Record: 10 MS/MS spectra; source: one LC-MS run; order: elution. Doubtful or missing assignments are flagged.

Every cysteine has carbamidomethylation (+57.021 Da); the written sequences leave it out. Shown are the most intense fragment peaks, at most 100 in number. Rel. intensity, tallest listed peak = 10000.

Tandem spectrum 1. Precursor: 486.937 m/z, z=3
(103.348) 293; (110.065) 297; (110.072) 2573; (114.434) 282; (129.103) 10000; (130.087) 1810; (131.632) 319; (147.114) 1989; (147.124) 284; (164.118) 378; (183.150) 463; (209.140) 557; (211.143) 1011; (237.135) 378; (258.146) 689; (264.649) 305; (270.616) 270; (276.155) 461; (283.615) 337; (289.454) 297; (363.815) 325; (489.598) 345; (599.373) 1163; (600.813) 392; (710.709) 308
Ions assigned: no assignments
Candidates, best first: unidentified
Precursor neutral mass: 1457.789 Da

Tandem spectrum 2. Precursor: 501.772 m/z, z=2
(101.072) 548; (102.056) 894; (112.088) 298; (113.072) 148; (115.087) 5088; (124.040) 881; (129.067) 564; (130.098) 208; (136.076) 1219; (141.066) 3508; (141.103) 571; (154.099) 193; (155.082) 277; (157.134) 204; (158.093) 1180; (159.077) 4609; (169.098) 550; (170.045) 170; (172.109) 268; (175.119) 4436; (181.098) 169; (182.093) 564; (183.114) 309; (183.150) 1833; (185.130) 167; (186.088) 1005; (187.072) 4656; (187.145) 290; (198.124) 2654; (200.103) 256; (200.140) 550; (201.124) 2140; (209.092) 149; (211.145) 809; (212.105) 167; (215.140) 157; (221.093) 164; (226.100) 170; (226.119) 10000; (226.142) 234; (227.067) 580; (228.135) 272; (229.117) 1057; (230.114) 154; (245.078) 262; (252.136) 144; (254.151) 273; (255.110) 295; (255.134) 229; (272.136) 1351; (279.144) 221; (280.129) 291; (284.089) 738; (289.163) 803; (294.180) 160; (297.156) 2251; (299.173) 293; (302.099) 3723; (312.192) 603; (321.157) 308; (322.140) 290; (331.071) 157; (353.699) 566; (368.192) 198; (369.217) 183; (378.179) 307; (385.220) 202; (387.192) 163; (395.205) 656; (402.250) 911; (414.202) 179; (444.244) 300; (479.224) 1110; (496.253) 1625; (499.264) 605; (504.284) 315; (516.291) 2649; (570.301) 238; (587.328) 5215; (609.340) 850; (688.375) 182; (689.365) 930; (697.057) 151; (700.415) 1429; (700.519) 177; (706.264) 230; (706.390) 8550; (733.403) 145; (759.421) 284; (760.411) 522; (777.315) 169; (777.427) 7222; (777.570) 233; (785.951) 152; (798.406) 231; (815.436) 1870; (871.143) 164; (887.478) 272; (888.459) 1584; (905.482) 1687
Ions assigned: no assignments
Candidates, best first: no reliable match
Precursor neutral mass: 1001.529 Da
A peptide near this m/z would explain some peaks: GEDLANINR/2 at m/z 501.25, with y1 175.119, b2 187.072, y2 289.163, b3 302.099, y4 516.291, y5 587.328, y6 700.415, y7 815.436

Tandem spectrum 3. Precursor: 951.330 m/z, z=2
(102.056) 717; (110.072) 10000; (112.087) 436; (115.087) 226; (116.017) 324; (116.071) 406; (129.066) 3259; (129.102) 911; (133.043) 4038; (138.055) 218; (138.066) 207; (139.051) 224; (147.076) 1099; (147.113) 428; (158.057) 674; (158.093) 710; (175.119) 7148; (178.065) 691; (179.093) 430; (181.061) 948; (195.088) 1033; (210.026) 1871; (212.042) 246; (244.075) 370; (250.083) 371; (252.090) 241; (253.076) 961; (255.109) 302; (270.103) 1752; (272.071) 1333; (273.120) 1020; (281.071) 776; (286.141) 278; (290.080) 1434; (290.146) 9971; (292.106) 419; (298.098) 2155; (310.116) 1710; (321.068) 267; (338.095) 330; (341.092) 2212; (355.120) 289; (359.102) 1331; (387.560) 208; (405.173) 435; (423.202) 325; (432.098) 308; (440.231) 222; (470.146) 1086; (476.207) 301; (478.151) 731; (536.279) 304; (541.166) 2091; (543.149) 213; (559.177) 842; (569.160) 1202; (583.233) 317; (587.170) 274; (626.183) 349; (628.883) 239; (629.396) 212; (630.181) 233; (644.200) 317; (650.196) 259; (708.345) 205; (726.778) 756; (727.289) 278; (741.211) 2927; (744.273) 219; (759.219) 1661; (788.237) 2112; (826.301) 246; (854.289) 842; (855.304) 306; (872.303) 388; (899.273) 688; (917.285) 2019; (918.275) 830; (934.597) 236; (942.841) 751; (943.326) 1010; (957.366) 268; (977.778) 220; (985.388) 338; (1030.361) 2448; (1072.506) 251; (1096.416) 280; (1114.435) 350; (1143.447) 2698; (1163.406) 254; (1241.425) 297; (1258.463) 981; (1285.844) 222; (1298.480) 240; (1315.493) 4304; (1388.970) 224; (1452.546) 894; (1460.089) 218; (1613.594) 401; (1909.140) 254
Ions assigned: no assignments
Candidates, best first: no peptide assigned
Precursor neutral mass: 1900.645 Da

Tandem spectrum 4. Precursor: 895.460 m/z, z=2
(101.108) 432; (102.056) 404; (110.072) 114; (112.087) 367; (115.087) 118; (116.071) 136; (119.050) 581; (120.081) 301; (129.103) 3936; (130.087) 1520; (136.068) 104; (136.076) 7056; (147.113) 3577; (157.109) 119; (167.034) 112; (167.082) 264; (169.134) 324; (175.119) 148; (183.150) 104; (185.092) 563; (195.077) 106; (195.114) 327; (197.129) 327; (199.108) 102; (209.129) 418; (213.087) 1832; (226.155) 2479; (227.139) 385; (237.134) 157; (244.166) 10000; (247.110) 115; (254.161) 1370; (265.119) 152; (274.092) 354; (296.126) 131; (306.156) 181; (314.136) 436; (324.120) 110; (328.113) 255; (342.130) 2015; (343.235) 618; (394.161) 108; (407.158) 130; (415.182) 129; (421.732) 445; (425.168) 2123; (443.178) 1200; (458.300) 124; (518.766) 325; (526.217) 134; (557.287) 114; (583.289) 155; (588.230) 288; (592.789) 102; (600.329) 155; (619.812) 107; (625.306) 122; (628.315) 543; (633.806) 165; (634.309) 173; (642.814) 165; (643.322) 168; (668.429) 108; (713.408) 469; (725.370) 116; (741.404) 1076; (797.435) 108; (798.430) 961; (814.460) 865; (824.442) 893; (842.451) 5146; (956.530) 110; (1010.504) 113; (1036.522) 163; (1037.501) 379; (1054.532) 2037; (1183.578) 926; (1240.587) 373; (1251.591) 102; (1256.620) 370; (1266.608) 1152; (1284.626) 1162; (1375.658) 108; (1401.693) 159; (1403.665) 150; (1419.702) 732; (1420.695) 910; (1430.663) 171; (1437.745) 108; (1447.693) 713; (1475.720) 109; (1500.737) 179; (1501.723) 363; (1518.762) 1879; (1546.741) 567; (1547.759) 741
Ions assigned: no assignments
Candidates, best first: unassigned
Precursor neutral mass: 1788.905 Da

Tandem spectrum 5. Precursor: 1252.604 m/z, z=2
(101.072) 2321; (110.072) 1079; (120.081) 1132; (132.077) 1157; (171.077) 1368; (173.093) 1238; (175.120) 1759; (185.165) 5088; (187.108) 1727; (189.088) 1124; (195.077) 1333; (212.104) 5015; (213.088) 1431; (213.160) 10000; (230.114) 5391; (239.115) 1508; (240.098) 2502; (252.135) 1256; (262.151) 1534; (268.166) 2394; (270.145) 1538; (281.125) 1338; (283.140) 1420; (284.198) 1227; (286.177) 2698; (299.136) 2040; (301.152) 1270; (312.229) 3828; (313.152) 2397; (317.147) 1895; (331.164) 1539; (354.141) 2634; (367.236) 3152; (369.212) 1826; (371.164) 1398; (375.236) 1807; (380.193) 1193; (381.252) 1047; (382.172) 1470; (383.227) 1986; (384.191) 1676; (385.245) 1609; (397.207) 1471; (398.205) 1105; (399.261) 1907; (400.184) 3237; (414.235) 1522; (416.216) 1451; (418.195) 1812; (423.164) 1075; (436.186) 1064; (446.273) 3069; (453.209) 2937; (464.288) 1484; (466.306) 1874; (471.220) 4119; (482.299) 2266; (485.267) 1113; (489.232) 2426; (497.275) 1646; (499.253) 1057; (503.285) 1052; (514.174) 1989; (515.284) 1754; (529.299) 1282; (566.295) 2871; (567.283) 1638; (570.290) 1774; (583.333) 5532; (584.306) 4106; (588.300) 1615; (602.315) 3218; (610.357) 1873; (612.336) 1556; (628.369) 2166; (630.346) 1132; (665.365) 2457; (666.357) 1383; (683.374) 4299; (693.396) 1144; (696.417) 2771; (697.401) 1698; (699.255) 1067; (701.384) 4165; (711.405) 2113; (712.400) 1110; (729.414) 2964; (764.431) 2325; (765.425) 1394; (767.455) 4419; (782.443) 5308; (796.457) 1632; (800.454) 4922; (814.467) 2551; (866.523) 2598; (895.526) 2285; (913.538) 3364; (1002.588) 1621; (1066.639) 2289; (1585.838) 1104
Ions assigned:
y1 175.120
y2 262.151
y3 375.236
y4 446.273
y5 583.333
y6 696.417
y7 767.455
y8 866.523
y10 1066.639
b3 371.164
b2-H2O 239.115
b2-NH3 240.098
b3-NH3 354.141
b4-NH3 514.174
b6-NH3 699.255
a1 101.072
immonium H 110.072
immonium F 120.081
Candidates, best first: {"QQNCQGGFSSTQDTVVALHALSR": 0.90}
Calculated mass: 2503.1874 Da
Matched intensity: 19%
Source protein: Alpha-2-macroglobulin (A2M, Q7SIH1)
Taxon: Bos taurus
Precursor neutral mass: 2503.193 Da

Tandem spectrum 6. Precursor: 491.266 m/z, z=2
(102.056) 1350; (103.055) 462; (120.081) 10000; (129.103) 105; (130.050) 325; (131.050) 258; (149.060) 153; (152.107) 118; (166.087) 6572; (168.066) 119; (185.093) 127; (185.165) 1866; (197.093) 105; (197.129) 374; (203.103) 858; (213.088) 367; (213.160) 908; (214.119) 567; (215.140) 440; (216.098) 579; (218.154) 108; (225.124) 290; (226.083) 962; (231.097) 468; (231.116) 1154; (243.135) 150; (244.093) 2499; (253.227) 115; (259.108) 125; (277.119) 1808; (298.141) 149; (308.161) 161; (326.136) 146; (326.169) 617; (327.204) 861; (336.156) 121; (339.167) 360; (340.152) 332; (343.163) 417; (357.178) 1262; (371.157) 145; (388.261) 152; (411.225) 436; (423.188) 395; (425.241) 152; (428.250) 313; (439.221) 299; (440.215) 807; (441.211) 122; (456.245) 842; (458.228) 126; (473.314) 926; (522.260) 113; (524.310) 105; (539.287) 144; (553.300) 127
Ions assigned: no assignments
Candidates, best first: none found
Precursor neutral mass: 980.517 Da

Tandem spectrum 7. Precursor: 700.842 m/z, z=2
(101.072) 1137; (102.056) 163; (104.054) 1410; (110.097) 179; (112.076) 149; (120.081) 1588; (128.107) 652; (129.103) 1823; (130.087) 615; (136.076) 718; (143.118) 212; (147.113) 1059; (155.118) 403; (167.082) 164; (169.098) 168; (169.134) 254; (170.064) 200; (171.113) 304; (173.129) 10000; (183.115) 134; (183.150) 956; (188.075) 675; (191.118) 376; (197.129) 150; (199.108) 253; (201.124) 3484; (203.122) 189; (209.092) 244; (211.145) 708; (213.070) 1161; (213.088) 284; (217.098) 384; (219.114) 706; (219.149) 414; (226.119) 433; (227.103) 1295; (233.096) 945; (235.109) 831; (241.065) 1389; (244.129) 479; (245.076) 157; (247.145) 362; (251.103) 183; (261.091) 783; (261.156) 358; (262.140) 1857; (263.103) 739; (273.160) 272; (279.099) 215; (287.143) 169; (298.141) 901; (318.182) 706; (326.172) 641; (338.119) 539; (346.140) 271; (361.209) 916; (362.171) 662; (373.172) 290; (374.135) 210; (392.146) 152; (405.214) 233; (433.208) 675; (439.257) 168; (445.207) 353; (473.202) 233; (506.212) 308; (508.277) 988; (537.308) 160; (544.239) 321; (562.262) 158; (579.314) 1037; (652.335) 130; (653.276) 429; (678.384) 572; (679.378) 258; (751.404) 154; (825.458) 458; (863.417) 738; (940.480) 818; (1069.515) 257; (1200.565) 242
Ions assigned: no assignments
Candidates, best first: no confident match
Precursor neutral mass: 1399.669 Da

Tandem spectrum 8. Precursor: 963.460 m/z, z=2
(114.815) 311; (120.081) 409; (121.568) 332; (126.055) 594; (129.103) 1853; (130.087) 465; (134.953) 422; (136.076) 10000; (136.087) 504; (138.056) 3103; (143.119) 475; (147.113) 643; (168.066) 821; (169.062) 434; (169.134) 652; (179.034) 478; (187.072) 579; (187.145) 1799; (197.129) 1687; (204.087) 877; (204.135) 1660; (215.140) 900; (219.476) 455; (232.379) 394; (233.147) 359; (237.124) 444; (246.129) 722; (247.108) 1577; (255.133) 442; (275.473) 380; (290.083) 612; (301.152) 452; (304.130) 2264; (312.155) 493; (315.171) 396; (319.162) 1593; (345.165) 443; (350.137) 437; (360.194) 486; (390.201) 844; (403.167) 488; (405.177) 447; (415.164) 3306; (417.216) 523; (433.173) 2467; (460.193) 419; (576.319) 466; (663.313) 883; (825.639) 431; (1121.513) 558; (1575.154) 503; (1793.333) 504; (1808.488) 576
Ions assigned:
y1 147.113
y2 204.135
y3 319.162
y4 390.201
y6 663.313
y10 1121.513
b2 187.072
b3 350.137
y1-H2O 129.103
y1-NH3 130.087
y3-H2O 301.152
b2-H2O 169.062
b4-H2O 433.173
int(IEC) 403.167
immonium Y 136.076
Candidates, best first: {"EGYTLAGLDTIECLADGK": 0.90}
Calculated mass: 1924.9088 Da
Matched intensity: 44%
Source protein: Sushi, von Willebrand factor type A, EGF and pentraxin domain-containing protein 1 (SVEP1, Q4LDE5)
Taxon: Homo sapiens
Precursor neutral mass: 1924.905 Da

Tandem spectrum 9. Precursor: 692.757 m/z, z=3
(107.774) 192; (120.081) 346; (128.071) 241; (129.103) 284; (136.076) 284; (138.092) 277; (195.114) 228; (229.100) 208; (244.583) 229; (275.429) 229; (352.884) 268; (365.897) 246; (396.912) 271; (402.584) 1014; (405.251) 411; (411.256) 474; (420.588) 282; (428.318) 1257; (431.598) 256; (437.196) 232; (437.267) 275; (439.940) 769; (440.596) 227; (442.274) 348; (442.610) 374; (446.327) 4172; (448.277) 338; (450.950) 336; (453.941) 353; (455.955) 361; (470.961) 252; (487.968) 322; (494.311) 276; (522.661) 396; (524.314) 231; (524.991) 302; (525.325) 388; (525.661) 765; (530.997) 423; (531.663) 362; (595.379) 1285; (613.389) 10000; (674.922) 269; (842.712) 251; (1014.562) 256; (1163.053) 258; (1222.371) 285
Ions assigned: no assignments
Candidates, best first: no reliable match
Precursor neutral mass: 2075.249 Da

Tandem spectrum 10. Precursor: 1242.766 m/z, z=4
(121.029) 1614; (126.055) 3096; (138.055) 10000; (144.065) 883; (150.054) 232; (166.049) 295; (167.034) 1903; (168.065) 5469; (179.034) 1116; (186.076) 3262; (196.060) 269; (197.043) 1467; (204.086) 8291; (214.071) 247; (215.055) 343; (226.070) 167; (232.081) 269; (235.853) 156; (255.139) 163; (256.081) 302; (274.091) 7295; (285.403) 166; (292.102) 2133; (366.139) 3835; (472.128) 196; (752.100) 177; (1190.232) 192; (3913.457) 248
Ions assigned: no assignments
Candidates, best first: no peptide assigned
Precursor neutral mass: 4967.035 Da

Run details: Sample organism: Homo sapiens. Digested with trypsin. Mass spectrometer: Q Exactive. Fragmentation method: HCD.